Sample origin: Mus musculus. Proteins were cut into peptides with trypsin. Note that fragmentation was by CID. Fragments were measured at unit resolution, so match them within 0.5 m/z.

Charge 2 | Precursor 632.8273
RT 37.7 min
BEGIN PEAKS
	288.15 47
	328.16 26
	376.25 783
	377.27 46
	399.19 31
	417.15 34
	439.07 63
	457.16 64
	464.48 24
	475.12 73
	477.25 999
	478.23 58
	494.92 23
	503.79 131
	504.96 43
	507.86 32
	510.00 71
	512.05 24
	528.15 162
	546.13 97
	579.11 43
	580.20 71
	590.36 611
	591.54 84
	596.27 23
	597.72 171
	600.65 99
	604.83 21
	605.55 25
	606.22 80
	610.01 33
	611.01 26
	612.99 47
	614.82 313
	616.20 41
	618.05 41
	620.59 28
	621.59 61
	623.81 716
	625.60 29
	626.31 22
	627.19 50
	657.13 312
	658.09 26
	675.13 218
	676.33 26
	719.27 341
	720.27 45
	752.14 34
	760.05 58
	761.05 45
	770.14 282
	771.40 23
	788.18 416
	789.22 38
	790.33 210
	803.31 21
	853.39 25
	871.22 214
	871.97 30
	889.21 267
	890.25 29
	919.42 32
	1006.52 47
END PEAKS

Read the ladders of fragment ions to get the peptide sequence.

The precursor has m/z 632.8273 and charge 2+, which gives a neutral mass of 1263.640 Da.

Take water plus a proton (19.018) as the start and read the y series from the C-terminus:
y1 376.25: +357.23 = K(+229.16)
y2 477.25: +101.00 = T
y3 590.36: +113.11 = L/I
y4 719.27: +128.91 = E
y5 790.33: +71.06 = A
y6 919.42: +129.09 = E
y7 1006.52: +87.10 = S
Beyond the last y ion, up to the whole peptide (MH+): 258.13 = a gap consistent with E + E

b ladder from the N-terminus, baseline proton = 1.007:
b 475.12: +474.11 = residues not identified by this step
b 546.13: +71.01 = A
b 675.13: +129.00 = E
b 788.18: +113.05 = L/I
b 889.21: +101.03 = T
From the last b ion up to MH+ less water: 357.43 = K(+229.16)

The steps fix <258.13>SEAELTK(tmt), where a mass stands for residues that they leave open. Each L may be isoleucine.

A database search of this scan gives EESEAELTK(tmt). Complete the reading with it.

258.13: EE, 258.085 by calculation
Total: 1263.640 Da calculated, 1263.640 Da from the precursor.

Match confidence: confident, 99%
Fragment annotation: 376.25 is y1, 477.25 is y2, 590.36 is y3, 719.27 is y4, 790.33 is y5, 919.42 is y6, 1006.52 is y7, 503.79 is y7²⁺, 475.12 is b4, 546.13 is b5, 675.13 is b6, 788.18 is b7, 889.21 is b8, 328.16 is b3-H2O, 457.16 is b4-H2O, 528.15 is b5-H2O, 657.13 is b6-H2O, 770.14 is b7-H2O, 871.22 is b8-H2O, 623.81 is precursor-H2O²⁺, 377.27 is y1 iso1, 478.23 is y2 iso1, 591.54 is y3 iso1, 658.09 is b6-H2O iso1, 720.27 is y4 iso1, 789.22 is b7 iso1, 890.25 is b8 iso1